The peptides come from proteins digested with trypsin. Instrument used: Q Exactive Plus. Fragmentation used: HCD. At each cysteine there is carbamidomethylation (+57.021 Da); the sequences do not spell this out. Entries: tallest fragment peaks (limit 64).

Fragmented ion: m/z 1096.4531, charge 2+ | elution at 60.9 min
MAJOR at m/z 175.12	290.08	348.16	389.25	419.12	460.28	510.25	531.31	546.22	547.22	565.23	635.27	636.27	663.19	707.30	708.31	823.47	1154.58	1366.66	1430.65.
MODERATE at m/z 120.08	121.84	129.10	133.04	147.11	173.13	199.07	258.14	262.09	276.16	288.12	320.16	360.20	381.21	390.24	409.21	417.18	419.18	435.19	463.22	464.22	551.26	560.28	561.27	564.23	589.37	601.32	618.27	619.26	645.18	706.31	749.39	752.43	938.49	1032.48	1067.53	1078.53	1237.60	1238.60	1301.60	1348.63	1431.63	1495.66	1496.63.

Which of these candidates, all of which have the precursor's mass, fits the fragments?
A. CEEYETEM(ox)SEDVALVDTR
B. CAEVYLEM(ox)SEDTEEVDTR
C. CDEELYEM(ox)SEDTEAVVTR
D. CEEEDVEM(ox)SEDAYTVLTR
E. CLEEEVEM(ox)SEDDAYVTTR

(D)

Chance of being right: 99%
Ion assignments: 133.04 a1, 175.12 y1, 262.09 a2, 276.16 y2, 290.08 b2, 389.25 y3, 419.12 b3, 589.37 y5, 645.18 b5-H2O, 663.19 b5, 707.30 y12-NH3++, 752.43 y6, 823.47 y7, 938.49 y8, 1067.53 y9, 1154.58 y10, 1237.60 y11-CH4SO, 1238.60 y11-CH4SO 13C, 1301.60 y11, 1366.66 y12-CH4SO, 1430.65 y12